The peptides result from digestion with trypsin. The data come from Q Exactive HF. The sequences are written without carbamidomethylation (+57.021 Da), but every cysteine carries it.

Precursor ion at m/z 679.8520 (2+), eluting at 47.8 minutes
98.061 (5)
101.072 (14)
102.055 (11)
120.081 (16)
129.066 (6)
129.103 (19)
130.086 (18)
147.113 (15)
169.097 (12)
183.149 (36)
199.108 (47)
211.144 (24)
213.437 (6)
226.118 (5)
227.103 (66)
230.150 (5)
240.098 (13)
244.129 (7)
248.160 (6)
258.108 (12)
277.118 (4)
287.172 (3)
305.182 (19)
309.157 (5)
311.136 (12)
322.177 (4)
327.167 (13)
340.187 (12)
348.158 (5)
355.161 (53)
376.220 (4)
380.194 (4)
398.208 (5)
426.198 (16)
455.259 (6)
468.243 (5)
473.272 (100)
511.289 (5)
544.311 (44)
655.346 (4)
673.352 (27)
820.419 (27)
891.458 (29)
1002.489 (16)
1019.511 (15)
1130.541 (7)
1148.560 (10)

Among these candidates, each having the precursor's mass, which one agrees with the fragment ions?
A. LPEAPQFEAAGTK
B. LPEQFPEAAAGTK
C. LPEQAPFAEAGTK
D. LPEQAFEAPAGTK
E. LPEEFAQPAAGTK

Choose D, LPEQAFEAPAGTK. The number of matched b and y ions is 8 for A, 10 for B, 11 for C, 14 for D and 9 for E.

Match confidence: 99%
Ions assigned:
- 101.072: Q immonium
- 102.055: E immonium
- 120.081: F immonium
- 129.066: AG internal
- 129.103: y1-H2O+
- 130.086: y1-NH3+
- 147.113: y1+
- 169.097: AP internal
- 183.149: a2+
- 199.108: PE-CO internal
- 211.144: b2+
- 226.118: PAG internal
- 227.103: PE internal
- 230.150: y2-H2O+
- 240.098: EQ-H2O internal
- 248.160: y2+
- 258.108: EQ internal
- 277.118: FE internal
- 287.172: y3-H2O+
- 305.182: y3+
- 322.177: b3-H2O+
- 327.167: PAGT internal
- 340.187: b3+
- 348.158: AFE internal
- 355.161: PEQ internal
- 376.220: y4+
- 426.198: PEQA internal
- 455.259: y5-H2O+
- 468.243: b4+
- 473.272: y5+
- 544.311: y6+
- 655.346: y7-H2O+
- 673.352: y7+
- 820.419: y8+
- 891.458: y9+
- 1002.489: y10-NH3+
- 1019.511: y10+
- 1130.541: y11-H2O+
- 1148.560: y11+